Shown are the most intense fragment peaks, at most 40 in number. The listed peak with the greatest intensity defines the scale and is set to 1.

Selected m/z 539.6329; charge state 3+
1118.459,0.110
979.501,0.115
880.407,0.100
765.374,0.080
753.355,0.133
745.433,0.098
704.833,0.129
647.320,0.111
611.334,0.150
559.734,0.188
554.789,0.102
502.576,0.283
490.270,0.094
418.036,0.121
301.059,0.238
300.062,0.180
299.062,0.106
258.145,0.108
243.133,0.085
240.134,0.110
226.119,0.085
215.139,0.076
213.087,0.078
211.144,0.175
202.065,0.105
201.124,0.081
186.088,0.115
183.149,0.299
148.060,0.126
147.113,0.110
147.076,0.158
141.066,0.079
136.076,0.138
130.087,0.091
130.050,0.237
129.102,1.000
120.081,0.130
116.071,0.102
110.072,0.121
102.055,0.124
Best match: ANPLLEAYGNAKTVR, high
Error: +5.4 ppm | Explained intensity: 14% | Bond coverage: 5 of 14 | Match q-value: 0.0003 | Observed mass: 1615.877 Da | Residues the ladder does not order: A1-N2, P3-L4, A7-Y8, G9-R15
Fragment ions: y7 at 745.433, y9++ at 490.270, y10++ at 554.789, y11++ at 611.334, b2 at 186.088, imm E at 102.055, imm Y at 136.076

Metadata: The sample under study is from Siniperca chuatsi. Conditions of this sample: material: fermented fish (Chouguiyu); treatment: spontaneous fermentation; time: 8 days fermentation; extract: peptide extract (0.01 M HCl, ethanol deproteinised). No protease digestion was performed before the peptides were measured. Instrument and fragmentation method: Q Exactive HF, HCD.